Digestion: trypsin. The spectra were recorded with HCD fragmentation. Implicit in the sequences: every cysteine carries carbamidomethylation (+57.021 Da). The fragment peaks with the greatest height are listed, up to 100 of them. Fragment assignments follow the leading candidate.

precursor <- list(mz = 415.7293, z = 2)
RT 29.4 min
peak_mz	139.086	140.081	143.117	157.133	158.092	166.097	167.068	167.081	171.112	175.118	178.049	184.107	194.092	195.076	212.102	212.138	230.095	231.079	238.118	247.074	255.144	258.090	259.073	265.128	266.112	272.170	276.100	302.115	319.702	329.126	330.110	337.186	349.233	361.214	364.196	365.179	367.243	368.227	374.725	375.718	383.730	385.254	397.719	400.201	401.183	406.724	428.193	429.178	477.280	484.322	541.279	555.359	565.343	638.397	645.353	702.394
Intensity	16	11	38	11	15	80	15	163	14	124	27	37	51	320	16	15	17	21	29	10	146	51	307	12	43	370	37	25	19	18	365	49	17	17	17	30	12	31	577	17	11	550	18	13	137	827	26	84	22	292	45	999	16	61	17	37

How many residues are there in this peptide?
The peptide has 7 residues.

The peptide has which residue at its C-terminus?
Arginine, written R.

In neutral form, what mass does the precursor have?
Neutral mass: 829.444 Da; formula: (m/z − 1.00728) × 2.

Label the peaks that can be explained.
* 175.118 = y1
* 272.170 = y2
* 385.254 = y3
* 484.322 = y4
* 555.359 = y5
* 702.394 = y6
* 276.100 = b2
* 158.092 = y1-NH3
* 255.144 = y2-NH3
* 367.243 = y3-H2O
* 368.227 = y3-NH3
* 638.397 = y6-CH4SO
* 212.102 = b2-CH4SO
* 258.090 = b2-H2O
* 259.073 = b2-NH3
* 329.126 = b3-H2O
* 330.110 = b3-NH3
* 428.193 = b4-H2O
* 429.178 = b4-NH3
* 541.279 = b5-H2O
* 383.730 = parent-CH4SO 2+
* 406.724 = parent-H2O 2+
* 143.117 = int(AV-CO)
* 171.112 = int(AV)

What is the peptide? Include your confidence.
QM(ox)AVLPR [almost certain, 99%]

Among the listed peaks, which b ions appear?
b2.

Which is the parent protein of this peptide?
Glial cell line-derived neurotrophic factor (GDNF, P39905), residues 82 to 88.

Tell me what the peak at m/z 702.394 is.
The signal at m/z 702.394 corresponds to y6, namely the last 6 residues (MAVLPR), charge 1+.